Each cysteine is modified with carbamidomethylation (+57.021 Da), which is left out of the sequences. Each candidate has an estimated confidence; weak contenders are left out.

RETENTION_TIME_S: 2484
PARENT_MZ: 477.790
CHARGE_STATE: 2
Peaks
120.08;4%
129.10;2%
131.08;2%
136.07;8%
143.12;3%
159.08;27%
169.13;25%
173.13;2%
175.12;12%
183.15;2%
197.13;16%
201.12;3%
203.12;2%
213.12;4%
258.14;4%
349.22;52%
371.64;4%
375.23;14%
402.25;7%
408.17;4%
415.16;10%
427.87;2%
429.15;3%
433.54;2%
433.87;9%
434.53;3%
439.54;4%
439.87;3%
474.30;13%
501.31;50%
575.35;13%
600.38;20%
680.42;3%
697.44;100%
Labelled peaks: y1 = 175.12, y3 = 402.25, y4 = 501.31, y5 = 600.38, y6 = 697.44, y6^2 = 349.22, b2 = 159.08, b3 = 258.14, a2 = 131.08, internal VP-CO = 169.13, internal VP = 197.13
Interpretation: TGVPVVNLR (confidence 0.99)
PTMs: none | Molecular formula: C42H75N13O12 | Calculated monoisotopic mass: 953.5658 Da | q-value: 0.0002

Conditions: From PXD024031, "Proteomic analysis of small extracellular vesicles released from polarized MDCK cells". Origin (species): Canis lupus familiaris. Conditions of this sample: strain: MDCK; material: small extracellular vesicles (100,000 g pellet) from conditioned medium; medium: culture medium without fetal bovine serum. The enzyme used for digestion was trypsin. Instrument = Q Exactive.